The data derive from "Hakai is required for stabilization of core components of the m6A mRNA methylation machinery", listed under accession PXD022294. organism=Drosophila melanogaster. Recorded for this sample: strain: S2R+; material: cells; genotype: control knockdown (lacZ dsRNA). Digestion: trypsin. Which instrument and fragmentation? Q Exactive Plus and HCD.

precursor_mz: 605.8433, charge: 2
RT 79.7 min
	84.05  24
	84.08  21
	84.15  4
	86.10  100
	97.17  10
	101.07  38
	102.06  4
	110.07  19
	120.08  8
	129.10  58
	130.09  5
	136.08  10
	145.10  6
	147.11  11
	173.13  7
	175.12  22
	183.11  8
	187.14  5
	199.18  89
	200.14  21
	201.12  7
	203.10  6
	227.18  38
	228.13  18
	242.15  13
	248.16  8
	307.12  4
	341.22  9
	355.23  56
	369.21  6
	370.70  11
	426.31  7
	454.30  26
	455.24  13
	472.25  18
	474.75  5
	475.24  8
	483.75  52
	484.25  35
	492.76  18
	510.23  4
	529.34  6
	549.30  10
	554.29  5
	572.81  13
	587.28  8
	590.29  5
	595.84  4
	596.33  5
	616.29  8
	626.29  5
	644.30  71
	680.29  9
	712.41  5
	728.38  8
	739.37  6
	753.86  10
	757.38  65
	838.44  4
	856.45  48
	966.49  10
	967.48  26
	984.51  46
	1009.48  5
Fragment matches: immonium Q-17 84.05; immonium K-17 84.08; immonium L/I 86.10; immonium Q 101.07; immonium H 110.07; y1-18 129.10; y1-17 130.09; y1 147.11; a2 199.18; internal QV-28 200.14; b2 227.18; internal QV 228.13; internal IQ 242.15; y2 248.16; internal IQV 341.22; b3 355.23; a4 426.31; b4 454.30; y4 472.25; y9-18^2+ 483.75; y9-17^2+ 484.25; y9^2+ 492.76; y10^2+ 549.30; y5 587.28; y6-18 626.29; y6 644.30; y7-18 739.37; y7 757.38; y8-18 838.44; y8 856.45; y9-18 966.49; y9-17 967.48; y9 984.51
Possible identities: {"LIQVLGDSHTK": "99%"}
Mods: none
Precursor mass error: +0.3 ppm
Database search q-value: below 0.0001
From protein: Lethal (3) 80Fj, isoform A (l(3)80Fj, Q7PLL6)
Taxon: Drosophila melanogaster
Observed mass: 1209.672 Da
Order not fixed by the main ion series: S8-H9